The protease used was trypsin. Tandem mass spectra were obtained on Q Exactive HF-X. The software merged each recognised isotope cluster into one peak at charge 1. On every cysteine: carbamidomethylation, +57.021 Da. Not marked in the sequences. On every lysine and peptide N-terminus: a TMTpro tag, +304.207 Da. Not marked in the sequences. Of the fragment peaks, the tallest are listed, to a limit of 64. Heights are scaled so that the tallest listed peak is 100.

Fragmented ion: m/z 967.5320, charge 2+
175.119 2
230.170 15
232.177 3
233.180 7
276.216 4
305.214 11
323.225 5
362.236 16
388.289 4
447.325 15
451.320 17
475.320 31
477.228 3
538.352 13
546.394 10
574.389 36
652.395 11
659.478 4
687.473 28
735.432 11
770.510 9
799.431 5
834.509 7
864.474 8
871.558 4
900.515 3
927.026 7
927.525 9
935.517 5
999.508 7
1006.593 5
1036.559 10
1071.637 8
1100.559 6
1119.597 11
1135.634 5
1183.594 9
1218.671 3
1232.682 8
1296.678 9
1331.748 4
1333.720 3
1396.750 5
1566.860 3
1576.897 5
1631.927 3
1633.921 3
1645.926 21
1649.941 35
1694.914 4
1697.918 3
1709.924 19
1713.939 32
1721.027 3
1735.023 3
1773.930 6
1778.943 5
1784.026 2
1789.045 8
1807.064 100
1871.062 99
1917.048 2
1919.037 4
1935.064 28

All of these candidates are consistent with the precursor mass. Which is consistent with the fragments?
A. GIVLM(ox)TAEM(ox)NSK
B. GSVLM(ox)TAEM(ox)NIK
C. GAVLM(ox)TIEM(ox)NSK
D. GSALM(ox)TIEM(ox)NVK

Candidate A. Count of matched b and y ions: 13 for A, 2 for B, 7 for C and 2 for D.

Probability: 0.99
Marked peaks: b3 (574.389); b2 (475.320); b4 (687.473); y1 (451.320); b1 (362.236); a2 (447.325); y2 (538.352); y4-CH4SO (735.432); y3 (652.395); whole tag (305.214); y7-CH4SO (1036.559); a3 (546.394); y8-CH4SO (1183.594); b5-CH4SO (770.510); y9-CH4SO (1296.678); y5-CH4SO (864.474); b8-CH4SO (1071.637); y6 (999.508); b5 (834.509); y7 (1100.559); b8 (1135.634); y6-CH4SO (935.517); y4 (799.431); b7 (1006.593); b6-CH4SO (871.558); a4 (659.478); b9-CH4SO (1218.671)